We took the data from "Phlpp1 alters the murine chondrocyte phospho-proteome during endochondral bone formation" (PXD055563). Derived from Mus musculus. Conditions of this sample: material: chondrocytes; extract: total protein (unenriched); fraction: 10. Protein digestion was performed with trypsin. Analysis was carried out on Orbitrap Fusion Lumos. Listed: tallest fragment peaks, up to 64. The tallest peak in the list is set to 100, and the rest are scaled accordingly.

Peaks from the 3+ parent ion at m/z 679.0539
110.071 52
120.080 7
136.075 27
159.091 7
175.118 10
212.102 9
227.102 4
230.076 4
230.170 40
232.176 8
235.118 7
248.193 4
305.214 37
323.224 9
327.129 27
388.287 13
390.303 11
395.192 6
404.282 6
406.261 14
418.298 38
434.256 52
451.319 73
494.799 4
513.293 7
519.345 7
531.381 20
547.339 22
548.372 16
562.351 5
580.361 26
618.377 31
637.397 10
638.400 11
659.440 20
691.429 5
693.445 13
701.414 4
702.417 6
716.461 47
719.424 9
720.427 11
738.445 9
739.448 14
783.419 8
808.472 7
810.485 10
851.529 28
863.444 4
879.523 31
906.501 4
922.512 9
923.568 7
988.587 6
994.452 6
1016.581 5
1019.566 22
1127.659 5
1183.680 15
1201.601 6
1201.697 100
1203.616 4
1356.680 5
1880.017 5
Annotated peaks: 451.319: y1 +K(tmtpro) | 580.361: y2 +E | 693.445: y3 +I | 808.472: y4 +D | 922.512: y5 +N | 1019.566: y6 +P | 418.298: b1 +(tmtpro)-L | 531.381: b2 +L | 659.440: b3 +Q | 716.461: b4 +G | 879.523: b5 +Y | 1016.581: b6 +H | 562.351: y2-H2O | 390.303: a1 | 851.529: a5 | 988.587: a6 | 327.129: internal PND | 110.071: imm. H | 136.075: imm. Y | 305.214: cleaved tag
Sequence: (tmtpro)-LLQGYHPNDIEK(tmtpro), 0.99
Elemental formula: C80[13C]14H149N19[15N]4O26
Calculated monoisotopic mass: 2034.1395 Da
Share of listed intensity explained: 48%
Protein: Dystonin (Dst, Q91ZU6)
Location: 349-360
Protein's organism: Mus musculus
Observed mass: 2034.140 Da
Order not shown by the fragments: none